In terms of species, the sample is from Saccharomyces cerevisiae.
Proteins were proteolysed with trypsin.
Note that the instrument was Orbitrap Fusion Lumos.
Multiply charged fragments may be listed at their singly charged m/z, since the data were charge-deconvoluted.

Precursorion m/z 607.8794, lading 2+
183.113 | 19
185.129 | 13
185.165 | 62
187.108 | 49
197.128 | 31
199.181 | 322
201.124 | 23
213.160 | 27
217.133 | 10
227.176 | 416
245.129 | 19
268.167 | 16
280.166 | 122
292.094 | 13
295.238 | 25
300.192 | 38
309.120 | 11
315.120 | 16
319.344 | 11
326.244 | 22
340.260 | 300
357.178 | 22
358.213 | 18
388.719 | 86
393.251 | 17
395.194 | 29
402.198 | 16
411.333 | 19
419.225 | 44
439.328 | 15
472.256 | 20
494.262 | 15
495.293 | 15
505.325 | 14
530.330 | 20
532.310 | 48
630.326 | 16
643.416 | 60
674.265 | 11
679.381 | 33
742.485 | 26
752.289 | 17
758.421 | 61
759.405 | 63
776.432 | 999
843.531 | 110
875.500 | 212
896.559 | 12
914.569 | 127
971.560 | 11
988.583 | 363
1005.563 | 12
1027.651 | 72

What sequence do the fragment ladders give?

The precursor sits at m/z 607.8794 with charge 2+, so the neutral mass is 1213.744 Da.

Beginning at water plus a proton (19.018), read the y ions from the C-terminus:
y ion 419.225: +400.207 = residues not identified by this step
y ion 532.310: +113.085 = L/I
y ion 679.381: +147.071 = F
y ion 776.432: +97.051 = P
y ion 875.500: +99.068 = V
y ion 988.583: +113.083 = L/I
Subtract the last y ion from the whole peptide (MH+): 226.17 = tentatively L/I + L/I

b ladder, read from the N-terminal end, beginning with a proton (1.007):
b2 227.176: +226.169 = tentatively L/I + L/I
b3 340.260: +113.084 = L/I
b4 439.328: +99.068 = V

Reading, N- to C-terminus: [226.169]LVPFL[400.207] (unresolved stretches are given as masses). I and L are not distinguished.

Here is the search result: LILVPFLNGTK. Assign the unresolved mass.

LI accounts for the 226.169 gap (calc. 226.168).
NGTK accounts for the 400.207 gap (calc. 400.207).
Whole peptide: calculated 1213.743 Da, measured 1213.744.

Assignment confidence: almost certain, 99%
Fragment matches:
185.165 → internal LV-CO
197.128 → internal VP
199.181 → a2
213.160 → internal LV
217.133 → internal PF-CO
227.176 → b2
245.129 → internal PF
326.244 → internal ILV
340.260 → b3
358.213 → internal PFL
388.719 → y7^2+
402.198 → y4-NH3
411.333 → a4
419.225 → y4
439.328 → b4
472.256 → internal PFLN
532.310 → y5
630.326 → internal PFLNGT
679.381 → y6
758.421 → y7-H2O
759.405 → y7-NH3
776.432 → y7
875.500 → y8
971.560 → y9-NH3
988.583 → y9